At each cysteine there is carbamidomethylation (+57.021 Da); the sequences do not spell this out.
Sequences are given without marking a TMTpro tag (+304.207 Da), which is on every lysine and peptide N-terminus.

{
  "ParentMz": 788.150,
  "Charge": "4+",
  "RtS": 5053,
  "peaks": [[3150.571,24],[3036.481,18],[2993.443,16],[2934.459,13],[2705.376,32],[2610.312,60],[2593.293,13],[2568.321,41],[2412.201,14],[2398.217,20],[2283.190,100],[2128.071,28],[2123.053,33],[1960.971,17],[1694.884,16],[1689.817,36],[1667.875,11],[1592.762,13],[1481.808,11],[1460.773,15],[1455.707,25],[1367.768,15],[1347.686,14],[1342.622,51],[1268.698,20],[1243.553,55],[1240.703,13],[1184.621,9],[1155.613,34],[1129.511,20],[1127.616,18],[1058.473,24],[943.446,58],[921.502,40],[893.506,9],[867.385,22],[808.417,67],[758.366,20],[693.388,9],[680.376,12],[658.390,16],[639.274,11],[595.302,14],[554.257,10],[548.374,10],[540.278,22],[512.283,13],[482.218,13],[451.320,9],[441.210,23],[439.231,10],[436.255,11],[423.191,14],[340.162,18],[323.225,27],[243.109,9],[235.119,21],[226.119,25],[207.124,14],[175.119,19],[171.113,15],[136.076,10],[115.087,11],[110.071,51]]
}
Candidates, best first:
#1 TPQNVPYQDLPHLVNADGQYLFCR [0.99]
PTMs: only the fixed ones
Calculated mass: 3148.5725 Da
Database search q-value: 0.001
Organism: Rattus norvegicus
Neutral mass: 3148.571 Da
Stretches of unproven order: T1-D9, G18-Q19, F22-C23
Identified fragments: y1+ (175.119); y3+ (482.218); y4+ (595.302); y5+ (758.366); y7+ (943.446); y8+ (1058.473); y9+ (1129.511); y10+ (1243.553); y11+ (1342.622); y12+ (1455.707); y13+ (1592.762); y14+ (1689.817); b9+ (1347.686); b10+ (1460.773); b12+ (1694.884); int(PQN) (340.162); int(PQNV) (439.231); imm H (110.071); imm Y (136.076)

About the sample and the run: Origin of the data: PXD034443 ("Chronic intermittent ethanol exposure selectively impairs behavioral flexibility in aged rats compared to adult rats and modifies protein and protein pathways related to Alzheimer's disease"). Biological source: Rattus norvegicus. Sample details: material: hippocampus; time: young adult (8 weeks old at start); tmt mix: ethanol gavage and water gavage rats; fraction: 4. Digestion of the proteins employed trypsin. The mass spectrometer used for acquisition was Q Exactive HF.